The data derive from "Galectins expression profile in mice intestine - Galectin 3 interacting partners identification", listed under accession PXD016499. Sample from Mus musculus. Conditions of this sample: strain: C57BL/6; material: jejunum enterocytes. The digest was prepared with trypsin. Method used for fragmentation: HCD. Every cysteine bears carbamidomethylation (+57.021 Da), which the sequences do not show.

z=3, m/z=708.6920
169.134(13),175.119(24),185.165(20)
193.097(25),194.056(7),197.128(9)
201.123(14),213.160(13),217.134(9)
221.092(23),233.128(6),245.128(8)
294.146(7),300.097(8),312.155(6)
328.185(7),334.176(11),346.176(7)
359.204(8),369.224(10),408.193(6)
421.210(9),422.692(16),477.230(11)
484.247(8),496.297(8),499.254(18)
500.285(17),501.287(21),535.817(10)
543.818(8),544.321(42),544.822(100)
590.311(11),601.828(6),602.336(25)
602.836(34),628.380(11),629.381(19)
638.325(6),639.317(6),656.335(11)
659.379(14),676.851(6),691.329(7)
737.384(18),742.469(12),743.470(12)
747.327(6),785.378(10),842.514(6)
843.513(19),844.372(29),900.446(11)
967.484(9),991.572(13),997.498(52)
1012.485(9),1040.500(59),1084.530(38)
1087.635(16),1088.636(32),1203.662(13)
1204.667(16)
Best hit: QSVANGVEISVPVPSDADSPR
Assignment confidence: 0.90
Runners-up: none
Modified residues: none
Formula: C89H146N26O34
Calculated mass: 2123.0495 Da
Precursor error: +2.2 ppm
Share of listed intensity explained: 17%
Bond coverage: 7 of 20
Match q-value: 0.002
From protein: AP-1 complex subunit mu-2 (Ap1m2, Q9WVP1)
Protein positions: 304-324
Species: Mus musculus
Neutral mass: 2123.054 Da
Order not shown by the fragments: Q1-V7, I9-V11, P12-V13, S15-D18, S19-P20
Annotated peaks:
175.119,y1
359.204,y3
747.327,y7
844.372,y8
422.692,y8 2+
1040.500,y10
656.335,b7
785.378,b8
638.325,b7-H2O
967.484,b10-H2O
Further peaks fit a co-eluting peptide: VLDPFTIKPLDR [z=2] - b2 213.160, b3 328.185, y4 500.285, y5 628.380, y7 842.514